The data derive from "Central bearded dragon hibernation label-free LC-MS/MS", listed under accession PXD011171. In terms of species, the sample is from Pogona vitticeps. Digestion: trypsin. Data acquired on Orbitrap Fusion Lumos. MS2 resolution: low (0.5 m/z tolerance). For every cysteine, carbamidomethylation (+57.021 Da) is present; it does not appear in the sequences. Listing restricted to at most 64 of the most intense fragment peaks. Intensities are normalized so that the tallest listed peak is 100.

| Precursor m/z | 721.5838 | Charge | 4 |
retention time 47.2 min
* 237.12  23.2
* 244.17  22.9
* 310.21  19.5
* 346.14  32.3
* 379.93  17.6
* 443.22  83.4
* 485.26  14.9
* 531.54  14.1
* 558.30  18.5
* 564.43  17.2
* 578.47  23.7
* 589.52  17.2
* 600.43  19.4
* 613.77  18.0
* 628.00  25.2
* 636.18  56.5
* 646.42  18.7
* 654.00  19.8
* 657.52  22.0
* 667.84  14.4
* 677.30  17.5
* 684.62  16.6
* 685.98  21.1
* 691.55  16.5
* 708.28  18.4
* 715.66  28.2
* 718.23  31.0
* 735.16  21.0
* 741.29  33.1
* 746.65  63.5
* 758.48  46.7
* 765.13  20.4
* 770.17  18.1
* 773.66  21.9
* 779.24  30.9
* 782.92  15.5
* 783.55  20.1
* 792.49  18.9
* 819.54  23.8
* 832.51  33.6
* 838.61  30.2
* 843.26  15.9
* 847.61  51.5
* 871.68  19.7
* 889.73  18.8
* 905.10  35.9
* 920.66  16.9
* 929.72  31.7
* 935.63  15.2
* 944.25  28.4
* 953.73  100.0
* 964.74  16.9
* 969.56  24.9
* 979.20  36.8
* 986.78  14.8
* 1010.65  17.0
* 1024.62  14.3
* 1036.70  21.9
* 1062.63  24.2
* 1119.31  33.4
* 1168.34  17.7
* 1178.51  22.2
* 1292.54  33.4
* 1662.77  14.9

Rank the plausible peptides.
#1 VSVCAEAFNPDEEEEDTEPRVVHPK, probability 0.99

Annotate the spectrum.
mz,ion
244.17,y2
589.52,y10^2
636.18,y16^3
646.42,b6
654.00,y11^2
718.23,y12^2
746.65,y19^3
782.92,y13^2
832.51,y7
838.61,y14-H2O^2
847.61,y14^2
905.10,y15^2
953.73,y16^2
1010.65,y17^2
1062.63,y9
1119.31,y19^2

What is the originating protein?
cAMP-dependent protein kinase type II-alpha regulatory subunit (PRKAR2A, A0ABM5FJ26), residues 109 to 133.

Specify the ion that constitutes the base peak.
m/z 953.73 is due to y16^2, that is, the last 16 residues (PDEEEEDTEPRVVHPK), charge 2+.

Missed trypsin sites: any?
The peptide has 1, after R20.

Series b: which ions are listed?
b6.